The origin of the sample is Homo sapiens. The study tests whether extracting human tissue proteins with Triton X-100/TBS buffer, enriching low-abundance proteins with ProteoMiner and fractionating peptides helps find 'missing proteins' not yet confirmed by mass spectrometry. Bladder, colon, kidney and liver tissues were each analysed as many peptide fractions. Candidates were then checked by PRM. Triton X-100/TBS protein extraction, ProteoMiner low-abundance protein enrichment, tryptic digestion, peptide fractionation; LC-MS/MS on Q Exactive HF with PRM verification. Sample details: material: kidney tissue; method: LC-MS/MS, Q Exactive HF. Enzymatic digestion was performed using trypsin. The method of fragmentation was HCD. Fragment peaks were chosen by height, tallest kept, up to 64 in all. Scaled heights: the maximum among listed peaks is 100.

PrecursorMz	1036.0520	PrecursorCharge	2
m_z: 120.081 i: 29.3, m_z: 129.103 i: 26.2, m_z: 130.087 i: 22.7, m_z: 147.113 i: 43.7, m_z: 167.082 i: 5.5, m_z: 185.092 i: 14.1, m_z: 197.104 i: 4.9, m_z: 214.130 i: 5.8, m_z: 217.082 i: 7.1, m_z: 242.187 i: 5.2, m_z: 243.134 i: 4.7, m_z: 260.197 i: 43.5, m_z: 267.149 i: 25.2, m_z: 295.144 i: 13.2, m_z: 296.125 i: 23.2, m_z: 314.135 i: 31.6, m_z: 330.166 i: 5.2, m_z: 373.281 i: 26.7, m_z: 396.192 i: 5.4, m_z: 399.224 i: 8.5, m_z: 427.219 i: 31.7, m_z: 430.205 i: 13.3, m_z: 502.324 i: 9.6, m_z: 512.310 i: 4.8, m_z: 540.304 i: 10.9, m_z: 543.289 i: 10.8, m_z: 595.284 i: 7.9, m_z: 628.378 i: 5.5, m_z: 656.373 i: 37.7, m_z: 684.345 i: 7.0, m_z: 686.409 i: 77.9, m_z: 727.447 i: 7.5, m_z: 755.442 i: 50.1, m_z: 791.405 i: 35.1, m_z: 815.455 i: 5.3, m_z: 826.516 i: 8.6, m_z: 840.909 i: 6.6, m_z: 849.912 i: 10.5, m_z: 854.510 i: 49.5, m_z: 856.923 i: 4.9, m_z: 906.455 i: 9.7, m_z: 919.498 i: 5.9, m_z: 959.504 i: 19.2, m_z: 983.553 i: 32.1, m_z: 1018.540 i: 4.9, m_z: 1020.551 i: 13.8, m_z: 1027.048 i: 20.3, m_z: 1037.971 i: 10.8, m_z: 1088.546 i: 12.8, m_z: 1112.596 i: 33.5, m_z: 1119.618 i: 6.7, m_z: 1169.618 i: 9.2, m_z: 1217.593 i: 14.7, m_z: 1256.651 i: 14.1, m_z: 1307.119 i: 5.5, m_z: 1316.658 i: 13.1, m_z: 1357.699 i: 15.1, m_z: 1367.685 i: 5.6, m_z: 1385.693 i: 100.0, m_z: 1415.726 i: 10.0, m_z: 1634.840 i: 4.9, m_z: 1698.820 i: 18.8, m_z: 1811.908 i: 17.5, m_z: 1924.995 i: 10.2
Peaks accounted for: y1+ 147.113 | y2+ 260.197 | y3+ 373.281 | y4+ 502.324 | y6+ 686.409 | y7+ 815.455 | y9+ 959.504 | y10+ 1088.546 | y11+ 1217.593 | y12+ 1316.658 | y13+ 1415.726 | b2+ 214.130 | b4+ 430.205 | b5+ 543.289 | b6+ 656.373 | b7+ 755.442 | b8+ 854.510 | b9+ 983.553 | b10+ 1112.596 | b11+ 1169.618 | b12+ 1256.651 | b13+ 1385.693 | b16+ 1698.820 | b16++ 849.912 | b17+ 1811.908 | b17++ 906.455 | b18+ 1924.995 | y1-H2O+ 129.103 | y1-NH3+ 130.087 | y2-H2O+ 242.187 | b2-NH3+ 197.104 | b13-H2O+ 1367.685 | b13-H2O++ 684.345 | b16-H2O++ 840.909 | a6+ 628.378 | a7+ 727.447 | a8+ 826.516 | a13+ 1357.699 | precursor-H2O++ 1027.048 | internal PS-H2O 167.082 | internal PS 185.092 | internal SE 217.082 | internal EL 243.134 | internal SEP-H2O 296.125 | internal SEP 314.135 | internal SEL 330.166 | internal PSEL 427.219 | internal PSELI 540.304
Suggested sequence: GRSELIVVEEGSEPSELIK
Certainty: 99%
Next best: none found
PTMs: none; Formula: C89H151N23O33; Protein: Scinderin (SCIN, Q9Y6U3); Residues: 204-222; Organism: Homo sapiens; Stretches of unproven order: G1-R2, S3-E4, P14-S15